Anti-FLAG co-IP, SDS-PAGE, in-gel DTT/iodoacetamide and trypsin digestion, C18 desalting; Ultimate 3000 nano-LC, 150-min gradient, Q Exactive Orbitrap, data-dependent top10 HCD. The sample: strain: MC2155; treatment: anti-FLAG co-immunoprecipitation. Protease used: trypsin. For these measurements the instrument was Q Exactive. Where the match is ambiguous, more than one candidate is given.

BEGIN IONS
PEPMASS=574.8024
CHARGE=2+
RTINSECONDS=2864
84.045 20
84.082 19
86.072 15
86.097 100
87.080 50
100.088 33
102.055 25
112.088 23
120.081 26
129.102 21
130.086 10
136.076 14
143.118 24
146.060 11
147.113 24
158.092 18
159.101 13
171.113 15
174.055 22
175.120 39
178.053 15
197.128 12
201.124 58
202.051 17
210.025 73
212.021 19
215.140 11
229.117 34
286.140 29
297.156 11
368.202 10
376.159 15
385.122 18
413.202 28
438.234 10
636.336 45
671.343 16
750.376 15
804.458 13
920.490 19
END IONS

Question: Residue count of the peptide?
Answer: Residues: 11.

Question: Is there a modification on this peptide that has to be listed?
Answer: Nope.

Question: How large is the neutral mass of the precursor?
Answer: 1147.590 Da = 2 × (m/z − 1.00728).

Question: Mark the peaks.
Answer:
mz,ion
147.113,y1 +K
438.234,y4 +GSF
636.336,y6 +PT
750.376,y7 +N
920.490,y9 +GL
229.117,b2 +VE
286.140,b3 +G
129.102,y1-H2O
130.086,y1-NH3
201.124,a2
84.045,Imm-E-H2O
84.082,Imm-K-NH3
86.097,Imm-L/I
102.055,Imm-E
120.081,Imm-F

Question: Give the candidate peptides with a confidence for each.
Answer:
1. VEGLNPTGSFK 0.99

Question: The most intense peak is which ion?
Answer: Peak m/z 86.097 -> Imm-L/I: the immonium ion of leucine or isoleucine.

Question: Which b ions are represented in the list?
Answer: b2 and b3.